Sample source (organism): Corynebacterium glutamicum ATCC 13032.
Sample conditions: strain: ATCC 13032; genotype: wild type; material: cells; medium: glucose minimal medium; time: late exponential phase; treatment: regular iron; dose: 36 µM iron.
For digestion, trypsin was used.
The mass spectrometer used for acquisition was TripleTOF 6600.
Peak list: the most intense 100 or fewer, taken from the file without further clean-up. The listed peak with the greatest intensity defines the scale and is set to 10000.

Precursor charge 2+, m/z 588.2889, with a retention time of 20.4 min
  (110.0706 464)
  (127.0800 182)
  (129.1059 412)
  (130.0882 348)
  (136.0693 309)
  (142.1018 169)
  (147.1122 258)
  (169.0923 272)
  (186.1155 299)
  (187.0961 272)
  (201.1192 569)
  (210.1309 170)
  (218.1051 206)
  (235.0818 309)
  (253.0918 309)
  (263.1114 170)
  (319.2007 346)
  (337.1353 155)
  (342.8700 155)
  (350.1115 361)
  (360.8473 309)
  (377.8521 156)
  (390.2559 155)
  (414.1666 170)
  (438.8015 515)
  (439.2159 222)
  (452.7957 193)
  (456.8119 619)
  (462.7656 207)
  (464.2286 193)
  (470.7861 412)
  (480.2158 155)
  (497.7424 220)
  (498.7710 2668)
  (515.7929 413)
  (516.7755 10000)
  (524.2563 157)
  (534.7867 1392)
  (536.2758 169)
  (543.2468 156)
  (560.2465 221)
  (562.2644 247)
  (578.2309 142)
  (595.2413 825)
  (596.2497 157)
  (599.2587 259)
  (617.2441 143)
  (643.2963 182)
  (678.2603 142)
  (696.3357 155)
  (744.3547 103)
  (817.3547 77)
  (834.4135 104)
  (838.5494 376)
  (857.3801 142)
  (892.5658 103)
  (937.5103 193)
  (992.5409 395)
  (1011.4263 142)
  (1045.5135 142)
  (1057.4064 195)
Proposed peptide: DLNHDVYTAK
Estimated confidence: fairly confident, 90%
Modified residues: none
Precursor error: +1.2 ppm
Share of listed intensity explained: 12%
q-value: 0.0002
Protein match: Zn-ribbon protein, possibly nucleic acid-binding (Cgl2237, Q8NNG7)
Position in protein: 96-105
Residues the ladder does not order: D1-H4, V6-Y7, T8-A9
Assigned peaks: 147.1122 y(1) | 319.2007 y(3) | 480.2158 b(4) | 595.2413 b(5) | 857.3801 b(7) | 130.0882 y(1)-NH3 | 578.2309 b(5)-NH3 | 201.1192 a(2) | 110.0706 Imm-H | 596.2497 b(5) iso1